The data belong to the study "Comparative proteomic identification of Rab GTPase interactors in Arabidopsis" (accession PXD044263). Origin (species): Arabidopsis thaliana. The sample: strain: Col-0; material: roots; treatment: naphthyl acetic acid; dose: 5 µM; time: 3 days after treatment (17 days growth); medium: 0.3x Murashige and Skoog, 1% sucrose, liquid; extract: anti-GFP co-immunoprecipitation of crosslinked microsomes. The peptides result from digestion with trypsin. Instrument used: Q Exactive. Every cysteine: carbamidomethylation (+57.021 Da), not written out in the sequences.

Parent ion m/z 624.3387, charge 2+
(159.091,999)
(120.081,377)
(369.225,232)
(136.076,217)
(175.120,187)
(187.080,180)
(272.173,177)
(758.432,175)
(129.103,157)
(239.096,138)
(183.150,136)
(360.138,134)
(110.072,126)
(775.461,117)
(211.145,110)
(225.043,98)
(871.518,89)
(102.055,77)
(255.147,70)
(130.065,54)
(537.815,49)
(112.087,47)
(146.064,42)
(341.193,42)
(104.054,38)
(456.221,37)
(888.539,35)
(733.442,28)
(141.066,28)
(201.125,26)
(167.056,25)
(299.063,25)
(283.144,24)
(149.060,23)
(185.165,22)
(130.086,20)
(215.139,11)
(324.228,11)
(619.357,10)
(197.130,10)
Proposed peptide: (+42.01)-MWLSFLRPR
ID confidence: 0.99
Other candidates: none
Mods: acetylation on the N-terminus
Formula: C59H90N16O12S
Calculated mass: 1246.6645 Da
Precursor mass error: -1.3 ppm
Intensity explained: 58%
Neutral mass: 1246.663 Da
Matched peaks: {"Imm-M": 104.05, "Imm-R-NH3": 112.09, "Imm-F": 120.08, "a1": 146.06, "Imm-W": 159.09, "y1": 175.12, "int(LS)": 201.13, "y2-NH3": 255.15, "y2": 272.17, "b2": 360.14, "y8^2": 537.82, "y6-NH3": 758.43, "y6": 775.46, "y7-NH3": 871.52, "y7": 888.54}